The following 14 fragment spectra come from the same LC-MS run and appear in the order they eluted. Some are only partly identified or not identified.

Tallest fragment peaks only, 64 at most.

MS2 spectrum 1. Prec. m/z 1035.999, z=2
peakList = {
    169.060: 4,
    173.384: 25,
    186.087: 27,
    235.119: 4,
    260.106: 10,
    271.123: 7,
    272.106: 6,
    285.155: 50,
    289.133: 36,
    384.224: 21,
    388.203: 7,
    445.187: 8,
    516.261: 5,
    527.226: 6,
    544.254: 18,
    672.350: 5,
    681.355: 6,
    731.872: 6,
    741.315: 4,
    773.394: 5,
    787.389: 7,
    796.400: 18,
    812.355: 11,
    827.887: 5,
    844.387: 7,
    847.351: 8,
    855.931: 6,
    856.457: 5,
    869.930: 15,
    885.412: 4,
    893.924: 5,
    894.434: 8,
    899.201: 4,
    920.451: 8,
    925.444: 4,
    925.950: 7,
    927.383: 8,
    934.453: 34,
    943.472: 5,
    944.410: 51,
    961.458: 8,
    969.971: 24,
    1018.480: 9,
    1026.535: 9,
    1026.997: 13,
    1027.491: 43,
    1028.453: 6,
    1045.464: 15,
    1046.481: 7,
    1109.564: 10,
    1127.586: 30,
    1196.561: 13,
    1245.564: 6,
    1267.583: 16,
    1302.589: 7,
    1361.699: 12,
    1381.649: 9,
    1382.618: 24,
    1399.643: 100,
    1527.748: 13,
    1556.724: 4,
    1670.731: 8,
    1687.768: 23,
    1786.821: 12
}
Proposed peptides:
1. GQVVC(+57.02)KPGSITPHTEFEAN (very high, 99%)
Chemical formula: C89H139N25O30S | Backbone bonds with an ion: 16 of 18 | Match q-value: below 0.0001
Peak identities:
b2-NH3+: 169.060
b2+: 186.087
internal-PH: 235.119
internal-VC(+57.02): 260.106
b3+: 285.155
internal-C(+57.02)K: 289.133
b4+: 384.224
internal-VC(+57.02)K: 388.203
a5+: 516.261
b5-NH3+: 527.226
b5+: 544.254
b6+: 672.350
b13++: 681.355
b14++: 731.872
internal-PHTEFE: 741.315
b15-H2O++: 787.389
b15++: 796.400
y15++: 844.387
y7+: 847.351
b16++: 869.930
y16-NH3++: 885.412
y16++: 893.924
y16++ isotope: 894.434
b17-H2O++: 925.444
b17-NH3++: 925.950
y8-NH3+: 927.383
b17++: 934.453
y17++: 943.472
y8+: 944.410
b18-NH3++: 961.458
b18++: 969.971
b10+: 1026.535
precursor-H2O++: 1026.997
precursor-NH3++: 1027.491
y9+: 1045.464
b11-H2O+: 1109.564
b11+: 1127.586
y11+: 1245.564
y12+: 1302.589
b13+: 1361.699
y13-H2O+: 1381.649
y13-NH3+: 1382.618
y13+: 1399.643
y14+: 1527.748
y15-NH3+: 1670.731
y15+: 1687.768
y16+: 1786.821

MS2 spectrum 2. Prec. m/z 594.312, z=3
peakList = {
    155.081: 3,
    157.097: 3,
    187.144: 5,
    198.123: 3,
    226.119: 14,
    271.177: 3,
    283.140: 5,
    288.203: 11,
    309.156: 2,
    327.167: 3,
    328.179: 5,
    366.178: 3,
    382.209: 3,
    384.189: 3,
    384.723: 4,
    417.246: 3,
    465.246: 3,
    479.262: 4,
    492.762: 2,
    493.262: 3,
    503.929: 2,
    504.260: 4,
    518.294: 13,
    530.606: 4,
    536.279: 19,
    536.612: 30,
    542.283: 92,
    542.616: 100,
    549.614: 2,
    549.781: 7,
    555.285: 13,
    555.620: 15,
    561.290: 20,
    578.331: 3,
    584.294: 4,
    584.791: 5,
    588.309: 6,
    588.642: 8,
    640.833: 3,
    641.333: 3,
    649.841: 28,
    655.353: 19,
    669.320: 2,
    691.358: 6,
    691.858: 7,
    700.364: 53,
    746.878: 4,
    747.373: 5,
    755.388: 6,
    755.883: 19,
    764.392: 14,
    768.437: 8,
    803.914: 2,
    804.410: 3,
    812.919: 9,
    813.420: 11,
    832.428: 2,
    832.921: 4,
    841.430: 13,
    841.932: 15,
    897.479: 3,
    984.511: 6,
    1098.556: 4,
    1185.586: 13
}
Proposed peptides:
1. VGPQTISNSQ(+0.98)LHTELR (very high, 99%)
Chemical formula: C75H125N23O27 | Backbone bonds with an ion: 15 of 15 | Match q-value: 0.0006
Peak identities:
internal-GP: 155.081
b2+: 157.097
internal-PQ-CO: 198.123
internal-PQ: 226.119
y2-NH3+: 271.177
internal-GPQ: 283.140
y2+: 288.203
internal-PQT-H2O: 309.156
internal-PQT: 327.167
y5++: 328.179
b4+: 382.209
internal-GPQT: 384.189
y6++: 384.723
y3+: 417.246
b5-H2O+: 465.246
y8++: 492.762
y8++ isotope: 493.262
y4+: 518.294
y14+++: 542.283
y14+++ isotope: 542.616
y9++: 549.781
y15+++: 561.290
b6-H2O+: 578.331
y10-H2O++: 584.294
y10-H2O++ isotope: 584.791
precursor-H2O+++: 588.309
precursor-NH3+++: 588.642
y11-H2O++: 640.833
y11-H2O++ isotope: 641.333
y11++: 649.841
y5+: 655.353
y12-H2O++: 691.358
y12-H2O++ isotope: 691.858
y12++: 700.364
b14++: 747.373
y13-H2O++: 755.388
y13-NH3++: 755.883
y13++: 764.392
y6+: 768.437
b15++: 803.914
y14-NH3++: 804.410
y14++: 812.919
y14++ isotope: 813.420
y15-H2O++: 832.428
y15-NH3++: 832.921
y15++: 841.430
y15++ isotope: 841.932
y7+: 897.479
y8+: 984.511
y9+: 1098.556
y10+: 1185.586

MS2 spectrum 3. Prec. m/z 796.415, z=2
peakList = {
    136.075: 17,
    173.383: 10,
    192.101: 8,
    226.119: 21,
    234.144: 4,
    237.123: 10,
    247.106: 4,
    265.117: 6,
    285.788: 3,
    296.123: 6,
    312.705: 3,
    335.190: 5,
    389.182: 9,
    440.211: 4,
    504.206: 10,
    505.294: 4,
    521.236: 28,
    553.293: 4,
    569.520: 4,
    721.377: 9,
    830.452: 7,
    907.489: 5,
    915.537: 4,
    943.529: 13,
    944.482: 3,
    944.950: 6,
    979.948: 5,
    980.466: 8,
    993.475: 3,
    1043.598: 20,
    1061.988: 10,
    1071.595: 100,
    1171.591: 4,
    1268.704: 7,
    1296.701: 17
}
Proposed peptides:
1. NYVRPVTLQPQYN (moderate, 80%)
Peak identities:
immonium Y: 136.075
internal-QP: 226.119
y2+: 296.123
internal-PQY: 389.182
y4-NH3+: 504.206
y4+: 521.236
b12-H2O++: 721.377
b7+: 830.452
a8+: 915.537
b8+: 943.529
y8-H2O+: 944.482
a9+: 1043.598
b9+: 1071.595
a11+: 1268.704
b11+: 1296.701

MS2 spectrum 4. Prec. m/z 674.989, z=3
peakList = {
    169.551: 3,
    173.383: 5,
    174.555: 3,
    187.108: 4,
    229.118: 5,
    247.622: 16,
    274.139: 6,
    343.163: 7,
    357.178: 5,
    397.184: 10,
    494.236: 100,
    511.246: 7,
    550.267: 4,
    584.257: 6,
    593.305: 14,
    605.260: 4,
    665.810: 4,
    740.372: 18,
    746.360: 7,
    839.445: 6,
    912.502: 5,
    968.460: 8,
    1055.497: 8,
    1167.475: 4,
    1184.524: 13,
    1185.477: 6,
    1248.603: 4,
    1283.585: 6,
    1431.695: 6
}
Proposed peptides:
1. VENPAGTNGQSEVFVPPSGH (high, 90%)
Chemical formula: C87H131N25O31 | Backbone bonds with an ion: 9 of 19 | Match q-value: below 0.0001
Peak identities:
b2+: 229.118
y5++: 247.622
b3+: 343.163
y4+: 397.184
y5+: 494.236
b5+: 511.246
b6-H2O+: 550.267
y6+: 593.305
y7+: 740.372
y8+: 839.445
b10+: 968.460
b12-NH3+: 1167.475
b12+: 1184.524
b13+: 1283.585

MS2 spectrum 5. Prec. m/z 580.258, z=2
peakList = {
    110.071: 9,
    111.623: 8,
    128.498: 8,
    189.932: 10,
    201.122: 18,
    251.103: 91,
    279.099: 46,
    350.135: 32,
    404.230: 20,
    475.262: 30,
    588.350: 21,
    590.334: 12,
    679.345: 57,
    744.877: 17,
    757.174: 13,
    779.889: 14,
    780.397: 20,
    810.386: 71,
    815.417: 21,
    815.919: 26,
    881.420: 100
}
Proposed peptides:
1. DYAMVQ(+0.98)EFR (moderate, 70%)
Peak identities:
a2+: 251.103
b2+: 279.099
b3+: 350.135
y5+: 679.345
y6+: 810.386
y7+: 881.420

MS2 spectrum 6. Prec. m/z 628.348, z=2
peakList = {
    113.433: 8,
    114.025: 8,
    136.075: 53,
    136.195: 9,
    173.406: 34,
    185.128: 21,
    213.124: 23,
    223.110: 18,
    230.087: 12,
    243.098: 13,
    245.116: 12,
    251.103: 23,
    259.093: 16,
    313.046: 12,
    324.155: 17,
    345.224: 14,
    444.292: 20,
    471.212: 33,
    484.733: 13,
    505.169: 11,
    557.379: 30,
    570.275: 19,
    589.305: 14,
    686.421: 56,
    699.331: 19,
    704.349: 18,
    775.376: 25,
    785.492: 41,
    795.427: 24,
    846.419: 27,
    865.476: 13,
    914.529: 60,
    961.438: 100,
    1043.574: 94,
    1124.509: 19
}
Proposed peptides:
1. (+26.02)-VSEEVEIVGLR (high, 85%)
Backbone bonds with an ion: 7 of 10 | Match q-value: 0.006
Peak identities:
a2+: 185.128
b2+: 213.124
internal-EE: 259.093
b3-H2O+: 324.155
y3+: 345.224
y4+: 444.292
b4+: 471.212
y5+: 557.379
b5+: 570.275
y6+: 686.421
b6+: 699.331
y7+: 785.492
y8+: 914.529
y9+: 1043.574

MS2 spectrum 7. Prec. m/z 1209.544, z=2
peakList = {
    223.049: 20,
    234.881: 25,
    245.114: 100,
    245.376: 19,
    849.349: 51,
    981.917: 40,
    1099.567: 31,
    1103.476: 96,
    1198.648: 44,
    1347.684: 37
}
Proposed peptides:
1. IVPEFRQ(+0.98)EVVEESVDGDDEPE (low, 55%)
Peak identities:
y2+: 245.114
y17-NH3++: 981.917
b9+: 1099.567
y19++: 1103.476
b10+: 1198.648

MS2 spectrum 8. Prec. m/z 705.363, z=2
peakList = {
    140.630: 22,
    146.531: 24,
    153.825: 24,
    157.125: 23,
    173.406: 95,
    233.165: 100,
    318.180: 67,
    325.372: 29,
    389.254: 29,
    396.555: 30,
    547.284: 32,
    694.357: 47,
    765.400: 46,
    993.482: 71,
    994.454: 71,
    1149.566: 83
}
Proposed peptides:
1. FLGVNNAFGSQAGK (high, 90%)
Chemical formula: C63H96N18O19 | Backbone bonds with an ion: 6 of 13 | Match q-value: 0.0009
Peak identities:
a2+: 233.165
b3+: 318.180
y6+: 547.284
y7+: 694.357
y8+: 765.400
y10+: 993.482
y12+: 1149.566

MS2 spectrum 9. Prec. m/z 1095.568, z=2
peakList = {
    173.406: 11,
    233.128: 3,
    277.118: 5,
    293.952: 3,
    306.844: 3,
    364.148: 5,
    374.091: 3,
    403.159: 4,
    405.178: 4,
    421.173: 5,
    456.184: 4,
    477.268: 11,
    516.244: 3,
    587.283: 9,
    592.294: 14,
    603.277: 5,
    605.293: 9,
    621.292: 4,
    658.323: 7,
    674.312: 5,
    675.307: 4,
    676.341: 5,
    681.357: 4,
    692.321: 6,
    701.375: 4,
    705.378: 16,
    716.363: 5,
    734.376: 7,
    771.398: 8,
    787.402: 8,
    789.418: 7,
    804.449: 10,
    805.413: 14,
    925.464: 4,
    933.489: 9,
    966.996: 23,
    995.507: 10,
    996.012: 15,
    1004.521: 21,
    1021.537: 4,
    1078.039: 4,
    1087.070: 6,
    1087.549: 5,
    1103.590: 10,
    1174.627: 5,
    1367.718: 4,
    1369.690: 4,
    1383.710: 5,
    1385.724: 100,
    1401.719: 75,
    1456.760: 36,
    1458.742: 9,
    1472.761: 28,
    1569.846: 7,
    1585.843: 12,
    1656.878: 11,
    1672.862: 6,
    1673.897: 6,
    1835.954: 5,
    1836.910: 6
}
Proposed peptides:
1. LSGP(+15.99)YSLAPNAVAEVIDTQTK (moderate, 65%)
Peak identities:
internal-P(+15.99)Y: 277.118
internal-P(+15.99)YS: 364.148
internal-SGP(+15.99)Y: 421.173
y4+: 477.268
b5-H2O+: 516.244
y5+: 592.294
b6-H2O+: 603.277
b6+: 621.292
y6+: 705.378
b7-H2O+: 716.363
b7+: 734.376
b8-H2O+: 787.402
y7+: 804.449
b8+: 805.413
y8+: 933.489
y18++: 966.996
y19++: 995.507
y19++ isotope: 996.012
y9+: 1004.521
precursor-NH3++: 1087.070
b11+: 1087.549
y10+: 1103.590
y11+: 1174.627
y13-H2O+: 1367.718
y13+: 1385.724
y14+: 1456.760
y15+: 1569.846
y16+: 1656.878

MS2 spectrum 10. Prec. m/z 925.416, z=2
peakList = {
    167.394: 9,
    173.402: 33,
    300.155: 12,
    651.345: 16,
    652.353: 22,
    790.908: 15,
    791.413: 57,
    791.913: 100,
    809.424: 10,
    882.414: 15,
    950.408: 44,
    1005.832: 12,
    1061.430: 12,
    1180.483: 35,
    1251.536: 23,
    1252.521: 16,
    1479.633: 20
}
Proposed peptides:
1. DALADLATEPDWHPDPS (high, 90%)
Chemical formula: C81H116N20O30 | Backbone bonds with an ion: 5 of 16 | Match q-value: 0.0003
Peak identities:
b3+: 300.155
b9-H2O+: 882.414
y8+: 950.408
y9-H2O+: 1061.430
y10+: 1180.483
y11+: 1251.536
y13+: 1479.633

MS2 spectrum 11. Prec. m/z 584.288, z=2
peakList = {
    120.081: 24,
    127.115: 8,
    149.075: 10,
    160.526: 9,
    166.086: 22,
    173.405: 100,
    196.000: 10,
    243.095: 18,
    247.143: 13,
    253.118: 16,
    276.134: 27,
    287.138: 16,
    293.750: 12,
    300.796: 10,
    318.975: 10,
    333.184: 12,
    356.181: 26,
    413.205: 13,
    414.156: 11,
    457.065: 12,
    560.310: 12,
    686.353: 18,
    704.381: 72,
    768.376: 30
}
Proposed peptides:
1. FQLPAEAASSF (high, 85%)
Chemical formula: C54H78N12O17 | Backbone bonds with an ion: 4 of 10 | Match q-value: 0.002
Peak identities:
immonium F: 120.081
y1+: 166.086
y2+: 253.118
b2+: 276.134
b6+: 686.353

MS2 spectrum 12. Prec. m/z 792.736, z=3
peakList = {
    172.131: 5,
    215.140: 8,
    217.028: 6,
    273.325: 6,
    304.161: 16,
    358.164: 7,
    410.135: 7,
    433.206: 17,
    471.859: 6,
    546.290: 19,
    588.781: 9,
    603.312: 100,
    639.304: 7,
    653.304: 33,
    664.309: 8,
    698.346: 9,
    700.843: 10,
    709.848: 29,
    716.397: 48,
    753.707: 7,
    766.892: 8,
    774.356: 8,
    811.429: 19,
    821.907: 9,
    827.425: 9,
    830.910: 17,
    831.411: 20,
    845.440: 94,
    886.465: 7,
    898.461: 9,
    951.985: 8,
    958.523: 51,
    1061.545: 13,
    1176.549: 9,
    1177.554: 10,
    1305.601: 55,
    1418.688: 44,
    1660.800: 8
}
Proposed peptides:
1. VDRPTELSYDELIELGLEER (very high, 99%)
Chemical formula: C103H166N26O38 | Backbone bonds with an ion: 12 of 19 | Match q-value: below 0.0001
Peak identities:
y2+: 304.161
internal-DEL: 358.164
y3+: 433.206
y4+: 546.290
b10++: 588.781
y5+: 603.312
b11++: 653.304
b6+: 698.346
b12-H2O++: 700.843
b12++: 709.848
y6+: 716.397
b7+: 811.429
b14-H2O++: 821.907
y7-H2O+: 827.425
b14++: 830.910
y14-NH3++: 831.411
y7+: 845.440
b8+: 898.461
y8+: 958.523
b10+: 1176.549
b10+ isotope: 1177.554
b11+: 1305.601
b12+: 1418.688
b14+: 1660.800

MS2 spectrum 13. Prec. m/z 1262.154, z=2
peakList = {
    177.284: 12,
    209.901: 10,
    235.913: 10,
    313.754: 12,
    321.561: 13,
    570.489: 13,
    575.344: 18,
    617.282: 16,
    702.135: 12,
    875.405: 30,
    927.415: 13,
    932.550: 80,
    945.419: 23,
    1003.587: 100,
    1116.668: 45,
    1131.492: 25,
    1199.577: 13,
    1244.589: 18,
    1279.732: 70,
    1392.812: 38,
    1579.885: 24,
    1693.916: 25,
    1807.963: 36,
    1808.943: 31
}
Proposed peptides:
1. Q(+0.98)ITSDAVNDWLYIAPFITVIDK (moderate, 80%)
Peak identities:
y5+: 575.344
b6+: 617.282
b9-H2O+: 927.415
y8+: 932.550
b9+: 945.419
y9+: 1003.587
y10+: 1116.668
b10+: 1131.492
b11+: 1244.589
y11+: 1279.732
y12+: 1392.812
y14+: 1693.916
y15+: 1807.963

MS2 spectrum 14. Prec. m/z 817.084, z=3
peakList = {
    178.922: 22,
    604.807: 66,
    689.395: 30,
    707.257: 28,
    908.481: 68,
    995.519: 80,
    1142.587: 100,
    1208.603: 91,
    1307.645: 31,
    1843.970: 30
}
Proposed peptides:
1. LFLHIDPDQEVFSGYETIAVR (low, 60%)
Peak identities:
b10++: 604.807
y8+: 908.481
y9+: 995.519
y10+: 1142.587
b10+: 1208.603
b11+: 1307.645

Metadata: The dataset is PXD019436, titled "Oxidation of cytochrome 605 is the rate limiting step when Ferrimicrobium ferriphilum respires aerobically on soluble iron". The sample was prepared from Ferrimicrobium acidiphilum DSM 19497. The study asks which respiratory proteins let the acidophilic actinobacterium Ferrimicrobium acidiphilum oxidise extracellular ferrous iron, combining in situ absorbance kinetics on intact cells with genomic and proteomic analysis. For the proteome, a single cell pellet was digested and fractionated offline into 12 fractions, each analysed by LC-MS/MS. Sample details: strain: DSM 19497; material: cells. Proteolysis: trypsin. Spectra from Orbitrap Fusion, fragmentation method HCD.